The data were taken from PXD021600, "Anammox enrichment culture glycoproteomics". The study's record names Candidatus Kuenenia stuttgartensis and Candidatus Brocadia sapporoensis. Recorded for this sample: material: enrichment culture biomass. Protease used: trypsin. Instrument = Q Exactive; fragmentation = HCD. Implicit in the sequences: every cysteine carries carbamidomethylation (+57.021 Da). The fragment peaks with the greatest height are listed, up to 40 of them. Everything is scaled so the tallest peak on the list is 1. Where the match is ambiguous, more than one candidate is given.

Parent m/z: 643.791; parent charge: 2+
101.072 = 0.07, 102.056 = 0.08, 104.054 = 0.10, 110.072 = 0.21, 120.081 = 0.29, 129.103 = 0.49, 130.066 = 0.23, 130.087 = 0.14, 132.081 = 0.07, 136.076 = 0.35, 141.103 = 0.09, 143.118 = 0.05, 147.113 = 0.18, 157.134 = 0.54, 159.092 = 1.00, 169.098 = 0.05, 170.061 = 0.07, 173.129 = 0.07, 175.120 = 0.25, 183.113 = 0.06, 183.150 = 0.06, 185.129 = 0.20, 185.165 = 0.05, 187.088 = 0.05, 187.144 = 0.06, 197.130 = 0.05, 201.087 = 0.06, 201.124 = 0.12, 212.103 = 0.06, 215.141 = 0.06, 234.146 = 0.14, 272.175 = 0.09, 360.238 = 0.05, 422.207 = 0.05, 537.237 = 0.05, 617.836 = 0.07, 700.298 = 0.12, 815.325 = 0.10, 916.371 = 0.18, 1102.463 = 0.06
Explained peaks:
147.11 y1 +K
234.15 y2 +S
422.21 y4 +GM
537.24 y5 +S[+27.9949]
700.30 y6 +Y
815.33 y7 +D
916.37 y8 +T
1102.46 y9 +W
185.13 b2 +AL
129.10 y1-18
130.09 y1-17
157.13 a2
104.05 M immonium
136.08 Y immonium
159.09 W immonium
Sequence: ALWTDYS[+27.9949]GMSK, probability 0.90
Modified residues: formylation on S7
Species: Kuenenia stuttgartiensis
Neutral mass: 1285.567 Da
Residues whose order the peaks leave open: A1-L2, G8-M9